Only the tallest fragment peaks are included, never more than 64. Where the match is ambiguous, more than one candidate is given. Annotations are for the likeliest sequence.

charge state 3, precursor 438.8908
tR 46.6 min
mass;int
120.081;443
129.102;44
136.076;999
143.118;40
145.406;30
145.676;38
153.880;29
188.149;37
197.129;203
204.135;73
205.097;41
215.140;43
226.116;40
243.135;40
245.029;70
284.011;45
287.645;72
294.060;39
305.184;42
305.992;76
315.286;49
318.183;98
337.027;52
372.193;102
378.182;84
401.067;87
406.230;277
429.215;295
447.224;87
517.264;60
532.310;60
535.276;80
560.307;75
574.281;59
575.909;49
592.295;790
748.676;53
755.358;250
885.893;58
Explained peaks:
- 204.135: y2+ +GK
- 305.184: y3+ +T
- 406.230: y4+ +T
- 535.276: y5+ +Q[Deamidated]
- 592.295: y6+ +G
- 755.358: y7+ +Y
- 378.182: y7++
- 243.135: b2+ +EI
- 447.224: b4+ +FG
- 560.307: b5+ +L
- 129.102: y1-H2O+
- 517.264: y5-H2O+
- 574.281: y6-H2O+
- 287.645: y6-H2O++
- 372.193: b3-H2O+
- 429.215: b4-H2O+
- 215.140: a2+
- 532.310: a5+
- 205.097: internal FG
- 318.183: internal IFG
- 120.081: imm F
- 136.076: imm Y
Potential peptides: {"EIFGLYGQ[Deamidated]TTGK": "99%"}
Chemical formula: C60H91N13O20; Mass error: +0.2 ppm; Bond coverage: 8 of 11; Residues whose order the peaks leave open: E1-I2, F3-G4, G11-K12

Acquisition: The sample is from Homo sapiens. The protein sample was treated with trypsin for digestion. Tandem mass spectra were obtained by HCD.